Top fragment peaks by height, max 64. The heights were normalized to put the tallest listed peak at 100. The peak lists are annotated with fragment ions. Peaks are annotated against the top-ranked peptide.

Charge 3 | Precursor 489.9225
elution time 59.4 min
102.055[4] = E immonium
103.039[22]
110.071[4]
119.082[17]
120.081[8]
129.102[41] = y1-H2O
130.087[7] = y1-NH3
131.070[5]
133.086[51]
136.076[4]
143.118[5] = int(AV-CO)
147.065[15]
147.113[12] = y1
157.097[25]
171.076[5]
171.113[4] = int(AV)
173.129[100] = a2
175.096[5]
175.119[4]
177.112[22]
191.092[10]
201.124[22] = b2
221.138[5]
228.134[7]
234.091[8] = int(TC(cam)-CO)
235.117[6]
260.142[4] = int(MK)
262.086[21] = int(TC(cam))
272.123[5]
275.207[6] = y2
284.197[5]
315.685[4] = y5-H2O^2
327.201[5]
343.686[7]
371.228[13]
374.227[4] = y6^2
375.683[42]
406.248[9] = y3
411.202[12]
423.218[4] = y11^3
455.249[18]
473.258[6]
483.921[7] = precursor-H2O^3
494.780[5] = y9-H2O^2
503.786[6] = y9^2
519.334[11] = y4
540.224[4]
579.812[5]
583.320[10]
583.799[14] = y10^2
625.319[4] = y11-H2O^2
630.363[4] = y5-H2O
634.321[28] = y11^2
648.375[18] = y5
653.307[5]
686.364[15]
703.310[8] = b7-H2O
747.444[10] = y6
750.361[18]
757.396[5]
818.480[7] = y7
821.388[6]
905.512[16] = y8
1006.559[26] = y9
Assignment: SLTC(cam)TSAVEIMKK (0.99)
PTMs: carbamidomethylation on C4 | Calculated monoisotopic mass: 1466.7473 Da | Share of listed intensity explained: 52% | Source protein: Ribosomal protein S6 kinase alpha-5 (RPS6KA5, O75582) | Residues: 628-640 | Order taken from the database: S1-L2

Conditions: Sample source (organism): Homo sapiens. Sample conditions: material: cultured breast cancer cells. Cleavage enzyme: trypsin. The experiment used HCD for fragmentation.